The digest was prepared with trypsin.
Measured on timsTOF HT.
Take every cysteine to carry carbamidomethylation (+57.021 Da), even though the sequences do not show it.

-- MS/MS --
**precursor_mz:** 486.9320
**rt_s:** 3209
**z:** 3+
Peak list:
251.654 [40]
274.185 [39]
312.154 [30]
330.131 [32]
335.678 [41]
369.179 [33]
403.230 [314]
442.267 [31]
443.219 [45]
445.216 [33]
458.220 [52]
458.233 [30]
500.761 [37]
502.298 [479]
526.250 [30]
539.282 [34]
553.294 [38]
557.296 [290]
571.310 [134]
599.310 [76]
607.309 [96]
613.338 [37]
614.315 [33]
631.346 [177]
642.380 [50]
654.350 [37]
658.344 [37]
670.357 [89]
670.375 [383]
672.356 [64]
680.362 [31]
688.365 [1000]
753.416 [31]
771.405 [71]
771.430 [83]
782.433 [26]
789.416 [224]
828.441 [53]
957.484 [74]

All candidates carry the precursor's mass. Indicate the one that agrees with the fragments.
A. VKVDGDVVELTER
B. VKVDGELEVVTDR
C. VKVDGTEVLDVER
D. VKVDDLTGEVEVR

VKVDDLTGEVEVR, option D.

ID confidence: 0.99
Ion assignments:
- 688.365: y6
- 502.298: y4
- 670.375: b6
- 403.230: y3
- 557.296: b5
- 789.416: y7
- 631.346: y5
- 607.309: y11-H2O^2
- 670.357: y6-H2O
- 771.430: b7
- 957.484: b9
- 771.405: y7-H2O
- 828.441: b8
- 642.380: a6
- 443.219: int(VDDL)
- 335.678: y6-H2O^2
- 251.654: y4^2
- 274.185: y2
- 613.338: y5-H2O
- 539.282: b5-H2O
- 614.315: y5-NH3
- 330.131: int(VDD)
- 680.362: y12^2
- 442.267: b4
- 753.416: b7-H2O